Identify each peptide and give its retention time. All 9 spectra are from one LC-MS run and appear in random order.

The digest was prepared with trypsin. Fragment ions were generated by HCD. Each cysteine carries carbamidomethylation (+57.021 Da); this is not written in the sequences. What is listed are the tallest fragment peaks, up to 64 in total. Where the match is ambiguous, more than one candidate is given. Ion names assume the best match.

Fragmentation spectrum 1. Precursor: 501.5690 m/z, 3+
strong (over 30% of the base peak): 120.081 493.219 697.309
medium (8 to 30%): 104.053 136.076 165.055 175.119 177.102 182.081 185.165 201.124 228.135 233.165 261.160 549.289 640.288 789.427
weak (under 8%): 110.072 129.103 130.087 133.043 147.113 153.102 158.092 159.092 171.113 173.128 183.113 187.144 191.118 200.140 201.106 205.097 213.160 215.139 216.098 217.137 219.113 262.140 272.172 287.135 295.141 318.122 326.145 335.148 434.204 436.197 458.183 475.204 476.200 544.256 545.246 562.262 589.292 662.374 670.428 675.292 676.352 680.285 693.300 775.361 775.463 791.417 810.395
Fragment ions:
ion	m/z
y1 +R	175.119
y2 +C	335.148
y3 +T	436.197
y4 +G	493.219
y5 +F	640.288
y6 +G	697.309
y7 +I	810.395
b2 +FA	219.113
b4 +SQ	434.204
b6 +AG	562.262
b7 +M	693.300
y1-17	158.092
y2-17	318.122
y4-18	475.204
y6-17	680.285
b2-18	201.106
b6-18	544.256
b7-18	675.292
a2	191.118
internal IG	171.113
internal GF-28	177.102
internal GF	205.097
internal SQ	216.098
internal ASQ	287.135
immonium M	104.053
immonium F	120.081
immonium C(cam)	133.043
Peptide: FASQAGMIGFGTCR - 0.99
Recorded at 44.1 min

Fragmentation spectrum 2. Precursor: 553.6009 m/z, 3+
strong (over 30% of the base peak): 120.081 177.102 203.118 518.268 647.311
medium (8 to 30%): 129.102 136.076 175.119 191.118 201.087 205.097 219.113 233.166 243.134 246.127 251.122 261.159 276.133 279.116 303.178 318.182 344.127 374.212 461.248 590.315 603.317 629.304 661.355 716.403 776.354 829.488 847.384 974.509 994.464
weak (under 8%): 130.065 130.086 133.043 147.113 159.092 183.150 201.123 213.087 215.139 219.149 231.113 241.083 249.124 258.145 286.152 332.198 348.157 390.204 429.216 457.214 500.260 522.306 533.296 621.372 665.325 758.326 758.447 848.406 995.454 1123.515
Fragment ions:
ion	m/z
y1 +R	175.119
y2 +Q	303.178
y3 +A	374.212
y4 +S	461.248
y5 +G	518.268
y6 +E	647.311
y7 +E	776.354
y8 +A	847.384
y9 +F	994.464
y10 +E	1123.515
b2 +GF	205.097
b3 +A	276.133
b6 +FIE	665.325
y2-17	286.152
y5-18	500.260
y5-17^2+	251.122
y6-18	629.304
a2	177.102
internal FA-28	191.118
internal AE	201.087
internal IE-28	215.139
internal FA	219.113
internal FI-28	233.166
internal IE	243.134
internal FI	261.159
internal AFI	332.198
internal EFA	348.157
internal FIE	390.204
immonium F	120.081
Peptide: GFAFIEFAEEGSAQR - 0.99
Probably co-isolated: FMILPDMLK, charge 2, m/z 554.30; its peaks: y1 147.113, b2 279.116, y5 603.317, y6 716.403, y7 829.488, b7 848.406
Recorded at 67.4 min

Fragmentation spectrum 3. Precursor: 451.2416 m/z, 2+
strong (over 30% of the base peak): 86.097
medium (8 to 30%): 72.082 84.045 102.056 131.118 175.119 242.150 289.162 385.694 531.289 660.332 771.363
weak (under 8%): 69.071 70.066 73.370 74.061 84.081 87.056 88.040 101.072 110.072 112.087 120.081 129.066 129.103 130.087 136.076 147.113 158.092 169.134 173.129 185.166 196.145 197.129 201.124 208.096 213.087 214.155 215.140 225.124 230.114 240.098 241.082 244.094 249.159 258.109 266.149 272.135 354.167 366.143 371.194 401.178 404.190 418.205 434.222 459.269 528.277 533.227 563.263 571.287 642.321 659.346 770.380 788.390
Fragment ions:
ion	m/z
y1 +R	175.119
y2 +N	289.162
y3 +E	418.205
y4 +I	531.289
y4^2+	266.149
y5 +E	660.332
y6 +Q	788.390
b2 +IQ	242.150
b3 +E	371.194
y1-17	158.092
y2-17	272.135
y3-17	401.178
y5-18	642.321
y6-18	770.380
y6-17	771.363
y6-18^2+	385.694
b2-17	225.124
b3-17	354.167
a2	214.155
internal QE-28	230.114
internal QE-18	240.098
internal EN	244.094
internal QE	258.109
immonium E-18	84.045
immonium L/I	86.097
immonium N	87.056
immonium Q	101.072
immonium E	102.056
immonium R-17	112.087
Peptide: IQEIENR - 0.99
Recorded at 11.8 min

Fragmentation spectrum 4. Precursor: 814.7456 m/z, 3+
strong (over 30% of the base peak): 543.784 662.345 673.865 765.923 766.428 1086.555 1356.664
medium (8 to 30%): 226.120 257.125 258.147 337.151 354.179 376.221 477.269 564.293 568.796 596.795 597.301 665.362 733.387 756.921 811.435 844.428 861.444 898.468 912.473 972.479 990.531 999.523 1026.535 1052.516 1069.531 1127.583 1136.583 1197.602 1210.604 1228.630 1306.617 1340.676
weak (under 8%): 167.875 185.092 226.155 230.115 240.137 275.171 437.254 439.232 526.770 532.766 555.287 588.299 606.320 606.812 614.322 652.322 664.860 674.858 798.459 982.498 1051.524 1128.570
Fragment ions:
ion	m/z
y2 +QK	275.171
y3 +T	376.221
y4 +T	477.269
y6 +GQ	662.345
y7 +A	733.387
y8 +Q	861.444
y10 +PQ	1086.555
y10^2+	543.784
b2 +KP	226.155
b8	811.435
b9 +T	912.473
b10 +N	1026.535
b11 +T	1127.583
b11^2+	564.293
b12 +T	1228.630
b13 +Q	1356.664
y2-17	258.147
y5-17	588.299
y8-17	844.428
y9-17	972.479
y10-17	1069.531
y11-17	1197.602
y20-18^2+	1051.524
b11-18^2+	555.287
b12-18	1210.604
internal PS	185.092
internal QP	226.120
internal TQ	230.115
internal QQ	257.125
internal QPQ	354.179
Peptide: KPPSLNSSTNTTQPQQAGQTTQK - 0.99
Recorded at 14.8 min

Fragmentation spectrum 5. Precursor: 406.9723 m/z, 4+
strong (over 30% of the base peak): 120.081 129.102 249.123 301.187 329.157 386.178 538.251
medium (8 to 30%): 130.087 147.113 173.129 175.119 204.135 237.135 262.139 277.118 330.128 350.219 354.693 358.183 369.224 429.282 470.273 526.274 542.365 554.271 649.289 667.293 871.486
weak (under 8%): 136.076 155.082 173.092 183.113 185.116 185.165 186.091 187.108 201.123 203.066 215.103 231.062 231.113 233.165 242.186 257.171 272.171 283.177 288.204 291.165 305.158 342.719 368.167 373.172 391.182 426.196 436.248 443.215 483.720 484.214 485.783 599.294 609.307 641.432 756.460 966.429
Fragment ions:
ion	m/z
y1 +K	147.113
y2 +G	204.135
y3 +P	301.187
y4 +K	429.282
y5 +L	542.365
y6 +V	641.432
y7 +D	756.460
y8 +D	871.486
y8^2+	436.248
y8^3+	291.165
y9^2+ +V	485.783
b3 +RGD	329.157
b4 +G	386.178
b6 +PA	554.271
y1-18	129.102
y1-17	130.087
y2-17	187.108
y3-18	283.177
b4-18	368.167
b10-18	966.429
b10-18^2+	483.720
b10-17^2+	484.214
a4	358.183
a6	526.274
internal VDD	330.128
internal DDVL	443.215
Peptide: RGDGPATVDDVLKPGK - 0.99
Recorded at 25.7 min

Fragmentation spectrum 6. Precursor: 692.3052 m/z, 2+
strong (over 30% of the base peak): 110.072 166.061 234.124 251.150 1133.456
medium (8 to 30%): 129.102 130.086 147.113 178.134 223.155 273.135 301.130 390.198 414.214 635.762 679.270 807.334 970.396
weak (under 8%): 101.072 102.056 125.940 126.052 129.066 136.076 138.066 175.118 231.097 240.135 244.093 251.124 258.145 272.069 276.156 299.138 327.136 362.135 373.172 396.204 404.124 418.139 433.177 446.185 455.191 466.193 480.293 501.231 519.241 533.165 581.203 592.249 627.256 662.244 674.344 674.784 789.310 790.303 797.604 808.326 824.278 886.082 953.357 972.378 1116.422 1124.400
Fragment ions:
ion	m/z
y1 +K	147.113
y2 +E	276.156
y3 +N	390.198
y4 +E	519.241
y5 +C	679.270
y6 +Q	807.334
y7 +Y	970.396
y8 +Y	1133.456
y9^2+ +H	635.762
b2 +IH	251.150
b3 +Y	414.214
y1-18	129.102
y1-17	130.086
y2-18	258.145
y3-17	373.172
y4-18	501.231
y5-17	662.244
y6-17	790.303
y8-17	1116.422
b3-18	396.204
a2	223.155
internal EN	244.093
internal HY-28	273.135
internal YY-28	299.138
internal HY	301.130
internal YY	327.136
internal CEN	404.124
internal QCE	418.139
internal YYQ	455.191
internal CENE	533.165
internal YQCE	581.203
internal HYYQ	592.249
immonium Q	101.072
immonium E	102.056
immonium H	110.072
immonium Y	136.076
Peptide: IHYYQCENEK - 0.99
Recorded at 12.8 min

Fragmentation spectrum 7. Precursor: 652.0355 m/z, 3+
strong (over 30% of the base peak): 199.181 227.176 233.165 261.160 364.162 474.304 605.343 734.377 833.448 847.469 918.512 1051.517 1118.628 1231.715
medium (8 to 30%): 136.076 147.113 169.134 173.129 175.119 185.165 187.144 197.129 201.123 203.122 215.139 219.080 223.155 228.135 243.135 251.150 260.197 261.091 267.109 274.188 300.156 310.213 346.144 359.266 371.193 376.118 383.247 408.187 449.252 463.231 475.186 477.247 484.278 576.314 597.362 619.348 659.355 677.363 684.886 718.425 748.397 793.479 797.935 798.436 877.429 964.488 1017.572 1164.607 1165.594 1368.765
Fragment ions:
ion	m/z
y1 +R	175.119
y2 +V	274.188
y4 +SI	474.304
y5 +M	605.343
y6 +L	718.425
y7 +E	847.469
y8 +A	918.512
y9 +V	1017.572
y10 +T	1118.628
y11 +I	1231.715
y12 +H	1368.765
y12^2+	684.886
y14^2+ +PE	797.935
b2 +FL	261.160
a2	233.165
internal VP-28	169.134
internal TV-28	173.129
internal IT-28	187.144
internal VP	197.129
internal TV	201.123
internal IT	215.139
internal MS	219.080
internal HI-28	223.155
internal EL	243.135
internal HI	251.150
internal EH	267.109
internal VAE	300.156
internal LVP	310.213
internal PEH	364.162
internal VPEH	463.231
internal PEHI	477.247
internal PEHITV	677.363
y14^2+ 13C	798.436
Peptide: FLVPEHITVAELMSIVR - 0.99
Recorded at 81.1 min

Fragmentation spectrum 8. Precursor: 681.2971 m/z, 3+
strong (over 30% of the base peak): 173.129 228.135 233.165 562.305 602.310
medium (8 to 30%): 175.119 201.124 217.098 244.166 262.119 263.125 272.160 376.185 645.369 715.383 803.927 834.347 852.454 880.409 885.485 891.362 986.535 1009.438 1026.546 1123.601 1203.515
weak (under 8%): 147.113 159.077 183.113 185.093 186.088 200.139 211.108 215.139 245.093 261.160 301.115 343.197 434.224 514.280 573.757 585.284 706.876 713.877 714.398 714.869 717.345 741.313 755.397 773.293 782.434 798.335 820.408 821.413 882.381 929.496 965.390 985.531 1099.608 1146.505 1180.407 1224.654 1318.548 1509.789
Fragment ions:
ion	m/z
y1 +R	175.119
y5	602.310
y6 +D	717.345
y7 +Y	880.409
y8 +E	1009.438
y9 +H	1146.505
y9^2+	573.757
y10 +G	1203.515
y11 +D	1318.548
y12^2+ +Y	741.313
y13^2+ +N	798.335
y15^2+ +DA	891.362
b2 +LF	261.160
b3 +D	376.185
y5-17	585.284
a2	233.165
internal DAN	301.115
Peptide: LFDANYDGHEYDPMQAR - 0.99
Recorded at 46.6 min

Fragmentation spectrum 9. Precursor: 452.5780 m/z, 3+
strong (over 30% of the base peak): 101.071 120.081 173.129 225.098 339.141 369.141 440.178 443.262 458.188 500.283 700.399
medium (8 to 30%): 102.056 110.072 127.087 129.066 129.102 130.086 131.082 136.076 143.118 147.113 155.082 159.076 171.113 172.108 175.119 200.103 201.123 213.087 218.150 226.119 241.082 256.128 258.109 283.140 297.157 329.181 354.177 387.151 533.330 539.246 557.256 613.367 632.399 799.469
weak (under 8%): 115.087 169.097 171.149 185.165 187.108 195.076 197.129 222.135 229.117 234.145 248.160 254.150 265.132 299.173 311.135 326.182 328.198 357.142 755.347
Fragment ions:
ion	m/z
y1 +K	147.113
y2 +A	218.150
y4 +PQ	443.262
y4^2+	222.135
y5 +G	500.283
y6 +L	613.367
y7 +S	700.399
y8 +V	799.469
b3 +EEQ	387.151
b4 +A	458.188
b5 +V	557.256
y1-18	129.102
y1-17	130.086
y2-17	201.123
y3-18	328.198
y3-17	329.181
b2-18	241.082
b3-18	369.141
b4-18	440.178
b5-18	539.246
a1	102.056
internal GP-28	127.087
internal AV-28	143.118
internal GP	155.082
internal VS-18	169.097
internal AV	171.113
internal QA-28	172.108
internal VS	187.108
internal QA	200.103
internal PQ	226.119
internal EQ	258.109
internal GPQ	283.140
internal PQA	297.157
internal QAV	299.173
internal GPQA	354.177
immonium Q	101.071
Peptide: EEQAVVSLGPQAK - 0.99
Recorded at 27.6 min